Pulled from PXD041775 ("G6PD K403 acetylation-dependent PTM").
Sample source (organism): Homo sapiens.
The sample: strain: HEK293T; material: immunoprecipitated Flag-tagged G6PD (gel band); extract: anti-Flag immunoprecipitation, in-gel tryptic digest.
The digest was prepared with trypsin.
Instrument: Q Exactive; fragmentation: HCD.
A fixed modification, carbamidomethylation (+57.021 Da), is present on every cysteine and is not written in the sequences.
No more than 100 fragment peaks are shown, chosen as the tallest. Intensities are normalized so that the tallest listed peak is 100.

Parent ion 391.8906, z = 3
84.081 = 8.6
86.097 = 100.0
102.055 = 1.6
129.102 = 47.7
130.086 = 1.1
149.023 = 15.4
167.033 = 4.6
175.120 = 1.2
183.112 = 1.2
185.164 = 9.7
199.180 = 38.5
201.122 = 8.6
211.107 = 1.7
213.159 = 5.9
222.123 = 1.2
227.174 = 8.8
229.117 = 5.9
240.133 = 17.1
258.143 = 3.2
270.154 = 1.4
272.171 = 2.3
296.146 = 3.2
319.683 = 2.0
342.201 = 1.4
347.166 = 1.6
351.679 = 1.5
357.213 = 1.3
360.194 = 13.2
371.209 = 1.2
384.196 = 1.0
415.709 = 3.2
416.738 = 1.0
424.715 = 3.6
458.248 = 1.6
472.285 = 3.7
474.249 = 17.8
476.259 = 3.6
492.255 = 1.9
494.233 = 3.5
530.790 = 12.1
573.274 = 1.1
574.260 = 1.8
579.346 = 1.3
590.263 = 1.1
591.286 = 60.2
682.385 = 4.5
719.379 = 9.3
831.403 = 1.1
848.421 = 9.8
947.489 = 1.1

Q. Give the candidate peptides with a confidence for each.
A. IIVEKPFGRD
Conf.: 99%
Other possibilities: none found

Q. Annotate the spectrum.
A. 84.08 imm K-NH3; 86.10 imm L/I; 102.06 imm E; 185.16 int(IV-CO); 199.18 a2; 201.12 int(VE-CO); 211.11 int(VE-H2O); 213.16 int(IV); 227.17 b2; 229.12 int(VE); 240.13 int(EK-H2O); 258.14 int(EK); 296.15 y5++; 342.20 int(IVE); 347.17 y3; 351.68 y6-NH3++; 357.21 int(VEK); 360.19 y6++; 415.71 y7-H2O++; 424.72 y7++; 458.25 int(PFGR); 474.25 y8++; 494.23 y4; 530.79 y9++; 573.27 y5-H2O; 574.26 y5-NH3; 591.29 y5; 719.38 y6; 831.40 y7-NH3; 848.42 y7; 947.49 y8

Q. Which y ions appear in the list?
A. y3, y4, y5, y6, y7, y8 and y9.

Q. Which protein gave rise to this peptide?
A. Glucose-6-phosphate 1-dehydrogenase (G6PD, P11413), residues 167 to 176.

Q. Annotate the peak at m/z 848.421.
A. Ion y7 is the peak at m/z 848.421: the last 7 residues (EKPFGRD), charge 1+.

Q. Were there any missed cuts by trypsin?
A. Yes: after R9 (1 in all).